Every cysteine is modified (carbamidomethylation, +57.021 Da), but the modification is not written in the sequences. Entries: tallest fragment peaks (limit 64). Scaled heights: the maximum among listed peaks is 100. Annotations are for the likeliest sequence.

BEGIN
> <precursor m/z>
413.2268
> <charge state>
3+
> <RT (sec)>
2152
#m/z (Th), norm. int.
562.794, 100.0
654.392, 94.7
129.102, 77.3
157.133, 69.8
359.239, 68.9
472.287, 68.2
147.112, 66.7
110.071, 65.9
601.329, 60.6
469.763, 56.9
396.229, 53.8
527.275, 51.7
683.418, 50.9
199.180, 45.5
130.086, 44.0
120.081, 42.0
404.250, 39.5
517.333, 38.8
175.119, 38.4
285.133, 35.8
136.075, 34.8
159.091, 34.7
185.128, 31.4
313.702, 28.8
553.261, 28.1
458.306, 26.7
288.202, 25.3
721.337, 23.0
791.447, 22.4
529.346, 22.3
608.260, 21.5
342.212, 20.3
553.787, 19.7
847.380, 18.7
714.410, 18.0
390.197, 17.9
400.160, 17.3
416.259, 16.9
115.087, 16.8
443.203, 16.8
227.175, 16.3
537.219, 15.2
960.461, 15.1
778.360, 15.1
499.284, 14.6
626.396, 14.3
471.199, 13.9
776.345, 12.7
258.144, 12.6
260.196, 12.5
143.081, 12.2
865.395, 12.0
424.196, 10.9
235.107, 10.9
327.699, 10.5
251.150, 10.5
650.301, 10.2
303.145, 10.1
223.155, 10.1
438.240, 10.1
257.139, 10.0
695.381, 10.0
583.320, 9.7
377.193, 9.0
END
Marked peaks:
110.071: imm. H
120.081: imm. F
129.102: y1-H2O
130.086: y1-NH3
147.112: y1
157.133: a2
185.128: b2
223.155: int. HI-CO
251.150: int. HI
257.139: int. FH-CO
258.144: int. IGS
260.196: y2
285.133: int. FH
327.699: y6++
396.229: y7++
400.160: int. DFH
404.250: y4
469.763: y8++
471.199: int. ADFH
517.333: y5
527.275: y9++
537.219: int. DFHH
553.787: y10-H2O++
562.794: y10++
654.392: y6
721.337: b6
791.447: y7
960.461: b9-H2O
Proposed peptide: LADFHHIGSIK
P(correct): 99%
Mods: none
Molecular formula: C57H88N16O15
Calculated monoisotopic mass: 1236.6615 Da
Error: -2.4 ppm
Explained intensity: 55%
Taxon: Homo sapiens
Order not fixed by the main ion series: G8-S9

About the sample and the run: The sample is from Homo sapiens. Ion dissociation was performed by HCD.